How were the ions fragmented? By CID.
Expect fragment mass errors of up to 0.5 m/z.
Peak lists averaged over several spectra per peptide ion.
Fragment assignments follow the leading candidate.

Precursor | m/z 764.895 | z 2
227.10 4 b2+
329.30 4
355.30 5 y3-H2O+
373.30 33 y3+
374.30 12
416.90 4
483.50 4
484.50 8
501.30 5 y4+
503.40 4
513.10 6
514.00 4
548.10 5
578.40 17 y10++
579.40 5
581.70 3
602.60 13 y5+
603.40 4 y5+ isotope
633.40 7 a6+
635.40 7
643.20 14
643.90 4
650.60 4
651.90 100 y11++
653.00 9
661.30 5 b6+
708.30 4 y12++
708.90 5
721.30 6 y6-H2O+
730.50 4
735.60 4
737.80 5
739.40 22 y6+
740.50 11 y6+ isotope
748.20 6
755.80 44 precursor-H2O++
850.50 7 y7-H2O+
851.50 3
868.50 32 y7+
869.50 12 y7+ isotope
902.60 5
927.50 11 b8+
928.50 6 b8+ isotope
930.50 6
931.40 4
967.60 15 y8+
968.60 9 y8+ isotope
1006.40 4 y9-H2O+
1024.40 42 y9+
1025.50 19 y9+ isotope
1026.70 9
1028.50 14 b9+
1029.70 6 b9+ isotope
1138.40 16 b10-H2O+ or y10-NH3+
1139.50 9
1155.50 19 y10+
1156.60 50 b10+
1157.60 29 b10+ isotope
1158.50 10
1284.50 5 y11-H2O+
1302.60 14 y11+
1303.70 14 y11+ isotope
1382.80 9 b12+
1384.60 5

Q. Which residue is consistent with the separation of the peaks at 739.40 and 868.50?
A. The separation is 129.10, consistent with glutamate (E) at residue mass 129.04.

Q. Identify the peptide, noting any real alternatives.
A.
  LIFMGVEHTQPEK - almost certain

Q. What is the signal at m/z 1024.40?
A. The identity of the m/z 1024.40 peak is y9+: the last 9 residues (GVEHTQPEK), charge 1+.

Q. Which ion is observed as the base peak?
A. m/z 651.90 is assigned as y11++, that is, the last 11 residues (FMGVEHTQPEK), charge 2+.

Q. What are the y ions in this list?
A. y3, y4, y5, y6, y7, y8, y9, y10, y11 and y12.

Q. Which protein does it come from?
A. Exopolyphosphatase (ppx, P0AFL6), residues 124 to 136.